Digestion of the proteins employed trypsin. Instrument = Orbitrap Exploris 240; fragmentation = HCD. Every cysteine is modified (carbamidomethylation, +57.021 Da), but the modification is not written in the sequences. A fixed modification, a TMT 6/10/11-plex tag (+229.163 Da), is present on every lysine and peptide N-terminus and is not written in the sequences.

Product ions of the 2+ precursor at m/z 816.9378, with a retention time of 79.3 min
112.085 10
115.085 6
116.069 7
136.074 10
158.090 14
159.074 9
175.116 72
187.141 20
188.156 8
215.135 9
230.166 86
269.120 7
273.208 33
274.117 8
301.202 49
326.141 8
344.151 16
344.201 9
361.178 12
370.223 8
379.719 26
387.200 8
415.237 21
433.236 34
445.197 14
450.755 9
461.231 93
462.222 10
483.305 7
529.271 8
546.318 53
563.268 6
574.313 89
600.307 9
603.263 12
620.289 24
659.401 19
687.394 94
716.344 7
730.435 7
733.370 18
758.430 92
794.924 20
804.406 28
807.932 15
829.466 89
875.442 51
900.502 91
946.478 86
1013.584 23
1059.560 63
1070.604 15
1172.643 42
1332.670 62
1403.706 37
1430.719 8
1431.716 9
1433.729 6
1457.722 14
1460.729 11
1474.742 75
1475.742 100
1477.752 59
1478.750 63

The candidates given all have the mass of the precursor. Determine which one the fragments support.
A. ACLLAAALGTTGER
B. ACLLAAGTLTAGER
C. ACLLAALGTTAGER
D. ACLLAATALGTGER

Option A. Number of matched b and y ions: 21 for A, 14 for B, 14 for C and 15 for D.

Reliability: 0.99
Peaks accounted for:
687.394,b4+
461.231,b2+
758.430,b5+
900.502,b7+
574.313,b3+
829.466,b6+
946.478,y10+
230.166,cleaved tag
175.116,y1+
1059.560,y11+
1332.670,y13+
546.318,a3+
875.442,y9+
301.202,b1+
1172.643,y12+
433.236,a2+
273.208,a1+
804.406,y8+
620.289,y6+
1013.584,b8+
659.401,a4+
733.370,y7+
344.151,y3-NH3+
807.932,precursor-H2O++
1070.604,b9+
158.090,y1-NH3+
445.197,y4-NH3+
603.263,y6-NH3+
361.178,y3+
112.085,immonium R-NH3
462.222,y4+
159.074,int. GT
387.200,int. CLL
274.117,int. CL
716.344,y7-NH3+
730.435,a5+
563.268,y5+